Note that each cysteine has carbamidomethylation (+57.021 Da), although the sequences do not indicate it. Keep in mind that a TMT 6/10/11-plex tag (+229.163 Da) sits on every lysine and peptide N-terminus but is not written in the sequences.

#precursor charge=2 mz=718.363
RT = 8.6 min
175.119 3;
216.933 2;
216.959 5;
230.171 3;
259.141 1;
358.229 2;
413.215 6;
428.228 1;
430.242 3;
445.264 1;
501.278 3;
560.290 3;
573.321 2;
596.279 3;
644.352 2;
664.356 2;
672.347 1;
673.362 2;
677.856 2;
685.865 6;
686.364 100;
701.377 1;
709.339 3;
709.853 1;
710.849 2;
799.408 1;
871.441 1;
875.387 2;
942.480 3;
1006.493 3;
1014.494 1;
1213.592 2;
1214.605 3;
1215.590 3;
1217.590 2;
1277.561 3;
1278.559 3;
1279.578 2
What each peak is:
mz,ion
175.119,y1
430.242,y4
501.278,y5
358.229,b2
445.264,b3
573.321,b4
644.352,b5
701.377,b6
1006.493,b9
259.141,y2-NH3
413.215,y4-NH3
799.408,y9-CH4SO
1014.494,y11-CH4SO
871.441,b8-CH4SO
942.480,b9-CH4SO
686.364,precursor-CH4SO²⁺
709.853,precursor-NH3²⁺
230.171,cleaved tag
Match: GASQAGM[Oxidation]SAPGTR (probable)
Elemental formula: C54[13C]4H99N18[15N]O21S
Calculated monoisotopic mass: 1434.7088 Da
Share of listed intensity explained: 73%
Bond coverage: 8 of 12
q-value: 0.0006
Precursor neutral mass: 1434.711 Da

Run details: This one is from Rattus norvegicus. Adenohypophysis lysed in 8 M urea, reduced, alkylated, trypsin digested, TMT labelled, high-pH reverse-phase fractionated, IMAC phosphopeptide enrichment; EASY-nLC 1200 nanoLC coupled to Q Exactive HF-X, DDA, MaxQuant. Recorded for this sample: material: adenohypophysis; multiplexed conditions: negative control and GnRH (gonadorelin) treated. The proteins underwent trypsin digestion. Fragmentation was done with HCD.